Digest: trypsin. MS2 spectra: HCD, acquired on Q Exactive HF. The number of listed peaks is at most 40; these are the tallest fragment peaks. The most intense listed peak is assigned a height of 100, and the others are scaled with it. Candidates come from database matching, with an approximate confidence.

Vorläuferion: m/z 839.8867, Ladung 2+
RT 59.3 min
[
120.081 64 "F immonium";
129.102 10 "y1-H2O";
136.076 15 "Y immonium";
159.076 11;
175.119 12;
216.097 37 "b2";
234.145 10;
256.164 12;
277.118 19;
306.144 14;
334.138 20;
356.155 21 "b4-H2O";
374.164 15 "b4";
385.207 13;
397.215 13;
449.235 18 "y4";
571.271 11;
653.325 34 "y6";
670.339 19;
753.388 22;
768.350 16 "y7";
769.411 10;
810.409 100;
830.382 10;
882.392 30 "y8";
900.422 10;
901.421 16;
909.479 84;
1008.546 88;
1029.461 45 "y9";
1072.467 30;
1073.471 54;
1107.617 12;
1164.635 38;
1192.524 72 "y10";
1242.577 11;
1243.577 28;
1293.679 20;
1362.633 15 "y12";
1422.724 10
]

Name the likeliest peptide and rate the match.
TNTGIYFNDGFSNTK [high, 99%]
Probably co-isolated: AAIEEGVVVGGGSTYIR, 2+, precursor 839.44. Ions: y1 at 175.12; b3 at 256.16; b4 at 385.21; b6 at 571.27; b7 at 670.34; y7 at 753.39; b8 at 769.41; y8 at 810.41; y9 at 909.48; y10 at 1008.55; y11 at 1107.62; y12 at 1164.64; y13 at 1293.68; y14 at 1422.72